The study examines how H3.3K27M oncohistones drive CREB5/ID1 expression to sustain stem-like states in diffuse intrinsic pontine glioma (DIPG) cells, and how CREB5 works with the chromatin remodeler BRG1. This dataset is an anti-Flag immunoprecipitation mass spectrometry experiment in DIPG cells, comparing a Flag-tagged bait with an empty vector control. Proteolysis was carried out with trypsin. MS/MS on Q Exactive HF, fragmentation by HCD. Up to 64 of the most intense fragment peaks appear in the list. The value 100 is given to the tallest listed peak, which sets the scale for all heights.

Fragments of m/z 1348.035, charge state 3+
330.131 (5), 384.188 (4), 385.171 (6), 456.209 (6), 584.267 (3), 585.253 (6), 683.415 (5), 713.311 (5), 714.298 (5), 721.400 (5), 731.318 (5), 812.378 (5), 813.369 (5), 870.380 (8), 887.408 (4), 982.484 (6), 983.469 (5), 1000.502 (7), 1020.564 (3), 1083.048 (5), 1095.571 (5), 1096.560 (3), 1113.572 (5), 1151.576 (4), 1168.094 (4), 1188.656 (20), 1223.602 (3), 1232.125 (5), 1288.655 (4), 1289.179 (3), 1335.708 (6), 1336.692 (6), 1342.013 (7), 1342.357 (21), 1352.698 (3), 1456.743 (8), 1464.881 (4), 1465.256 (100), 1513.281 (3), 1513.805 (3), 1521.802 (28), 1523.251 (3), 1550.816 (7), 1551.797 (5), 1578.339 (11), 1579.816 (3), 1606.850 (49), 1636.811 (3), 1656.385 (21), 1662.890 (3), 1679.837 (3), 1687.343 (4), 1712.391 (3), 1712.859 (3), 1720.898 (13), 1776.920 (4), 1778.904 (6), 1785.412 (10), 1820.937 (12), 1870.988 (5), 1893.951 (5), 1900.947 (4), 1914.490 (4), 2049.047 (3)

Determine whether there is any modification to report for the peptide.
No, none to report.

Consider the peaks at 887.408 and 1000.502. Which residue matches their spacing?
Gap of 113.094 observed, consistent with residue mass 113.084 for leucine or isoleucine (L/I).

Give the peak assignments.
721.40: y6+
1020.56: y8+ +WI
1188.66: y10+ +PA
1335.71: y11+ +F
1550.82: y13+ +SQ
1679.84: y14+ +E
1893.95: y16+ +DV
1083.05: y18++ +RD
1168.09: y20++ +AV
1232.13: y21++ +Q
1288.66: y22++ +I
1352.70: y23++ +Q
1465.26: y25++ +PQ
1521.80: y26++ +L
1578.34: y27++ +L
1606.85: y28++ +G
1656.39: y29++ +V
1720.90: y30++ +E
1785.41: y31++ +E
1820.94: y32++ +A
731.32: b7+
887.41: b9+ +VG
1000.50: b10+ +L
1113.57: b11+ +L
1579.82: b15+
1778.90: b17+ +QA
1223.60: y21-NH3++
1456.74: y25-NH3++
1513.28: y26-NH3++
1712.39: y30-NH3++
1776.92: y31-NH3++
384.19: b4-H2O+
385.17: b4-NH3+
456.21: b5-NH3+
584.27: b6-H2O+
585.25: b6-NH3+
713.31: b7-H2O+
714.30: b7-NH3+
812.38: b8-H2O+
813.37: b8-NH3+
870.38: b9-NH3+
982.48: b10-H2O+
983.47: b10-NH3+
1095.57: b11-H2O+
1096.56: b11-NH3+
1342.01: precursor-H2O+++
1342.36: precursor-NH3+++
330.13: int(AEE)

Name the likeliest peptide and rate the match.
{"QSSVAEEVGLLPQQIQAVRDDVESQFPAWISQFLAR": "99%"}